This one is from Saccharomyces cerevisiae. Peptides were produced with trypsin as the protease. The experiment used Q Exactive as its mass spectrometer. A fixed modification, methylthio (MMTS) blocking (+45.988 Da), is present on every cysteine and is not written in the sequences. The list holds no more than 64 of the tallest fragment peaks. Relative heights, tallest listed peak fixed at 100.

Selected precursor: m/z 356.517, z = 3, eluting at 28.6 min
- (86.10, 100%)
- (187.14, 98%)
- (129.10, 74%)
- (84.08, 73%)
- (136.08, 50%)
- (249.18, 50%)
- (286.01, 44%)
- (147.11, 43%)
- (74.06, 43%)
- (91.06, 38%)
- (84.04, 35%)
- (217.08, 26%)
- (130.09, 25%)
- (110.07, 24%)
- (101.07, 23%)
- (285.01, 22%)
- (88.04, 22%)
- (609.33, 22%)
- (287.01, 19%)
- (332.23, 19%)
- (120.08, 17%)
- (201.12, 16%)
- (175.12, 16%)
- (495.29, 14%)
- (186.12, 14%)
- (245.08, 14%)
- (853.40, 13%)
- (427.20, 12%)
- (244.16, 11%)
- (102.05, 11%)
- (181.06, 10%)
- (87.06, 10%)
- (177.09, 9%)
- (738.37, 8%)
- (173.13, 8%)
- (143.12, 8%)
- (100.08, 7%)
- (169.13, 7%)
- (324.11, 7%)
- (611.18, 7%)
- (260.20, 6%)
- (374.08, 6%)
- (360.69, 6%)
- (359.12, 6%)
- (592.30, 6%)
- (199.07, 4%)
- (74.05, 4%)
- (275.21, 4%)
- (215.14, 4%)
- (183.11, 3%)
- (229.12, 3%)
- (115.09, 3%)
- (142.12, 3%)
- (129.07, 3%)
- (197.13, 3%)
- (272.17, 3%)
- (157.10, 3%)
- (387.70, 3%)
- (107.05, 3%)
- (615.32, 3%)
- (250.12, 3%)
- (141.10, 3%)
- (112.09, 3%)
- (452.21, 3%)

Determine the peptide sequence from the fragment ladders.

The neutral mass is 1066.529 Da for the 3+ precursor at m/z 356.517.

y series, C-terminal end first, starting from the mass of water plus a proton (19.018):
y1 147.11: +128.09 = K
y2 275.21: +128.10 = K
y3 332.23: +57.02 = G
y4 495.29: +163.06 = Y
y5 609.33: +114.04 = N
y6 738.37: +129.04 = E
y7 853.40: +115.03 = D
Last y ion to MH+: 214.14 = a gap that could be L/I + T

Result: <214.14>DENYGKK, incomplete where a mass is shown.

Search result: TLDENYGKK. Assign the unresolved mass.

214.14 Da is TL, whose residues add up to 214.132.
Total: 1066.529 Da calculated, 1066.529 Da from the precursor.

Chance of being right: 99%
Marked peaks: 86.10: imm. L/I, 187.14: a2, 129.10: y1-H2O, 84.08: imm. K-NH3, 136.08: imm. Y, 147.11: y1, 74.06: y1²⁺, 84.04: imm. E-H2O, 217.08: internal DE-CO, 130.09: y1-NH3, 88.04: imm. D, 609.33: y5, 332.23: y3, 201.12: internal LD-CO, 495.29: y4, 186.12: internal GK, 245.08: internal DE, 853.40: y7, 427.20: y7²⁺, 102.05: imm. E, 87.06: imm. N, 738.37: y6, 360.69: y6-H2O²⁺, 359.12: internal DEN, 592.30: y5-NH3, 275.21: y2, 215.14: b2, 229.12: internal LD, 197.13: b2-H2O, 452.21: b8-H2O²⁺